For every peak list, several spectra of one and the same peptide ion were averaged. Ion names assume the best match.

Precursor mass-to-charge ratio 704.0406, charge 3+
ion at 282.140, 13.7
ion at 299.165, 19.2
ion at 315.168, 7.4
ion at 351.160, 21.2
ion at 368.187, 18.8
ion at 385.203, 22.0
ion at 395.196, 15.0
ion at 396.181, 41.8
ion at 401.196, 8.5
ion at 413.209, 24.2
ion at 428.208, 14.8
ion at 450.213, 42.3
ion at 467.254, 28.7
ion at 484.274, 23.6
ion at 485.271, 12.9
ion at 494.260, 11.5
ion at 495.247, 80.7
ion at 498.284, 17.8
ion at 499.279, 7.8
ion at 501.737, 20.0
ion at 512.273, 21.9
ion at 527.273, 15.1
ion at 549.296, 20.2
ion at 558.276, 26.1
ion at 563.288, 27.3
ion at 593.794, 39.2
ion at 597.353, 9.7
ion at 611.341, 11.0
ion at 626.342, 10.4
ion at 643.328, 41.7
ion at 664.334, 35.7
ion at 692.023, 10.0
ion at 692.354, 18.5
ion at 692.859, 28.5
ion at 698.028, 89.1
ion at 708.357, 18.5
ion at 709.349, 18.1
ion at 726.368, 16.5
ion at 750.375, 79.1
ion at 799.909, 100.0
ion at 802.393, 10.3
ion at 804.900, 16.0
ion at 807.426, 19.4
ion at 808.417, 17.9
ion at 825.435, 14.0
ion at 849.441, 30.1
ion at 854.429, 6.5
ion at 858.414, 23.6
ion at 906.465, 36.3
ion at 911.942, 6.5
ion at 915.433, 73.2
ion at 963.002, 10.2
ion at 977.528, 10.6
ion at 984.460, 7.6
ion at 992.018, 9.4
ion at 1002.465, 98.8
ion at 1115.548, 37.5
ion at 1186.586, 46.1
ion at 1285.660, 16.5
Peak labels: {"y5": 563.288, "y6": 664.334, "y7++": 401.196, "y8": 858.414, "y9": 915.433, "y10": 1002.465, "y10++": 501.737, "y11": 1115.548, "y11++": 558.276, "y12": 1186.586, "y12++": 593.794, "y13": 1285.660, "y13++": 643.328, "y14++": 692.859, "y15++": 750.375, "y16++": 799.909, "y17++": 849.441, "y18++": 906.465, "y19++": 963.002, "b3": 299.165, "b4": 413.209, "b5": 512.273, "b6": 611.341, "b7": 726.368, "b8": 825.435, "y10-H2O": 984.460, "b3-NH3": 282.140, "b4-H2O": 395.196, "b4-NH3": 396.181, "b5-H2O": 494.260, "b5-NH3": 495.247, "b7-H2O": 708.357, "b7-NH3": 709.349, "b8-H2O": 807.426, "b8-NH3": 808.417, "b10-H2O": 977.528, "a5": 484.274, "parent-H2O+++": 698.028, "internal DVVA": 385.203, "internal NVVD": 428.208, "a5 isotope": 485.271}
Best match: QGLNVVDVVALSGGHTIGMSR
Confidence in the match: high, 99%
Next best: nothing close
Modified residues: none
Chemical formula: C89H152N28O29S
Calculated monoisotopic mass: 2109.1001 Da
Matched intensity: 82%
Stretches of unproven order: Q1-G2, I17-R21

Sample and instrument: The specimen is from Zea mays. Precursors were fragmented using CID.